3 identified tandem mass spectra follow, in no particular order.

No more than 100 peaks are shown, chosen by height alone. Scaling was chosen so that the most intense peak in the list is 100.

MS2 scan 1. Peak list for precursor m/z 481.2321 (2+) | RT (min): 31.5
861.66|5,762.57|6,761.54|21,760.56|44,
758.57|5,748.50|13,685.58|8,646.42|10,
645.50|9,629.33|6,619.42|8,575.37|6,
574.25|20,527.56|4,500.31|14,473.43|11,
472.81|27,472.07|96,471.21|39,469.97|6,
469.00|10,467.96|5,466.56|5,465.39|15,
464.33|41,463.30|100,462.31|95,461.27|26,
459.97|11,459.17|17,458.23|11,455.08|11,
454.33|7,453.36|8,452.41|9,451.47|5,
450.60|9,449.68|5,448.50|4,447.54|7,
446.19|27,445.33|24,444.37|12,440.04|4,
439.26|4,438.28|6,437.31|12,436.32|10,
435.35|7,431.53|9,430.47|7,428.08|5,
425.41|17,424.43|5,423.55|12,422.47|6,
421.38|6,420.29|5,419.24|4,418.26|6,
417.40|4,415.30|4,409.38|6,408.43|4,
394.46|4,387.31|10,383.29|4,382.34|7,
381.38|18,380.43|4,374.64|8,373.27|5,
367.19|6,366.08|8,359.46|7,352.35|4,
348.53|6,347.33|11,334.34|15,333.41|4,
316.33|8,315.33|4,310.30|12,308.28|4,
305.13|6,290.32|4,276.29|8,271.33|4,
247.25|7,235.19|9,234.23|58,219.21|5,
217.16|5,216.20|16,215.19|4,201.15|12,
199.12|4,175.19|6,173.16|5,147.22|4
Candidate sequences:
- LSDANGQEK, firm
Precursor mass error: -1.7 ppm | Intensity explained: 15% | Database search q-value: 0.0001 | Measured neutral mass: 960.450 Da
Interpreted peaks: 147.22 y1, 276.29 y2, 461.27 y4, 646.42 y6, 381.38 y7^2+, 201.15 b2, 387.31 b4, 629.33 y6-NH3, 173.16 a2, 472.07 precursor-H2O^2+

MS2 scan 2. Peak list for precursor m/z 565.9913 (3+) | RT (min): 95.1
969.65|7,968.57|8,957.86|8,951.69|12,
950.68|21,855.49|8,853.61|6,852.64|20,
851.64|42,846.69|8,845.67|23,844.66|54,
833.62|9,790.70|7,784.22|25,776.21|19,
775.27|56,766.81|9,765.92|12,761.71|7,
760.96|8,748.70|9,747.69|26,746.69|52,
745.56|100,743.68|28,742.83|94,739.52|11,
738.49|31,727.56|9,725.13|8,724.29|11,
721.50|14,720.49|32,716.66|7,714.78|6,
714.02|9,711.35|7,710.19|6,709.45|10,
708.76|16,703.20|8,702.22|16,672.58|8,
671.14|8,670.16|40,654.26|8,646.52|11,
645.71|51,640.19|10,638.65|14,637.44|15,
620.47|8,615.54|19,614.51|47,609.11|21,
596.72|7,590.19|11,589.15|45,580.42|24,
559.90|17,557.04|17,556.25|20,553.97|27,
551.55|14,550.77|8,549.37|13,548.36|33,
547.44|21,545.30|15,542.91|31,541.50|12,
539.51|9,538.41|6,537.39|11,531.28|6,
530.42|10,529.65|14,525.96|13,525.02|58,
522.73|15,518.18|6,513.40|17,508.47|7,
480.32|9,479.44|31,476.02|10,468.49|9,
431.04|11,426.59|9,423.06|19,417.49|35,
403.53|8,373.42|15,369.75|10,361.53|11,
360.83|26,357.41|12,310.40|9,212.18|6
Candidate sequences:
- (pyro)-QTGPISATLVMTRPIK, good
Precursor mass error: +7.7 ppm | Intensity explained: 30% | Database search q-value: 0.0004 | Measured neutral mass: 1694.952 Da
Interpreted peaks: 357.41 y3, 513.40 y4, 614.51 y5, 745.56 y6, 844.66 y7, 479.44 y8^2+, 609.11 y11^2+, 714.02 y13^2+, 742.83 y14^2+, 775.27 b15^2+, 727.56 y6-H2O, 620.47 b7-H2O, 615.54 y5 M+1, 746.69 y6 M+1, 845.67 y7 M+1

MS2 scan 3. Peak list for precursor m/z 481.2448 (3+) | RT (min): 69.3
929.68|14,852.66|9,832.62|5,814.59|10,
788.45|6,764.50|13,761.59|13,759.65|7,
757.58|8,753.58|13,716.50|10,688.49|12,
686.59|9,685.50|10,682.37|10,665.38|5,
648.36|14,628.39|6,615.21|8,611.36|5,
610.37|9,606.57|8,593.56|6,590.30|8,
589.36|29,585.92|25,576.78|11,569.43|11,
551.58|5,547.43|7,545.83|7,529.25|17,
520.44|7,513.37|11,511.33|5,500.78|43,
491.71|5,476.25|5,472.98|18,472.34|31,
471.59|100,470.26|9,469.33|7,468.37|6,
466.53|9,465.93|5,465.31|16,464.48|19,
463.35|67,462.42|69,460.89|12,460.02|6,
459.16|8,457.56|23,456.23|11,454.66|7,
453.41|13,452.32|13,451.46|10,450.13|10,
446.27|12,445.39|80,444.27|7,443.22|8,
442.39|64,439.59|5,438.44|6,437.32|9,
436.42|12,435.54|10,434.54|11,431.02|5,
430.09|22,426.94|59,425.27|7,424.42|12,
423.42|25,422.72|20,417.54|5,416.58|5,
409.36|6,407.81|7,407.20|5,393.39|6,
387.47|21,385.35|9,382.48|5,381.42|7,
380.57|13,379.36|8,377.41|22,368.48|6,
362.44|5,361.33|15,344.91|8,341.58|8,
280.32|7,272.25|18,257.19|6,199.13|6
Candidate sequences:
- VIQESEAGDAGLPR, good
Precursor mass error: -5.7 ppm | Intensity explained: 17% | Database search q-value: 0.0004 | Measured neutral mass: 1440.713 Da
Interpreted peaks: 272.25 y2, 385.35 y3, 442.39 y4, 513.37 y5, 628.39 y6, 685.50 y7, 551.58 y11^2+, 470.26 b4, 757.58 b7, 814.59 b8, 407.81 b8^2+, 500.78 b10^2+, 585.92 b12^2+, 610.37 y6-H2O, 452.32 b4-H2O

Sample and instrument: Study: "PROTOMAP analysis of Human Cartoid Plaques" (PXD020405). The sample analysed here came from Homo sapiens. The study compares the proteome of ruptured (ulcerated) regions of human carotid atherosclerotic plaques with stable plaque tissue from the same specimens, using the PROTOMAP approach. Sample details: material: carotid atherosclerotic plaque tissue; clinical group: carotid atherosclerosis; method: SDS-PAGE in-gel tryptic digest, label-free LC-MS/MS; fraction: gel band 10. Protease for the digest: trypsin. Fragmentation method: CID. Fragment tolerance: 0.5 m/z.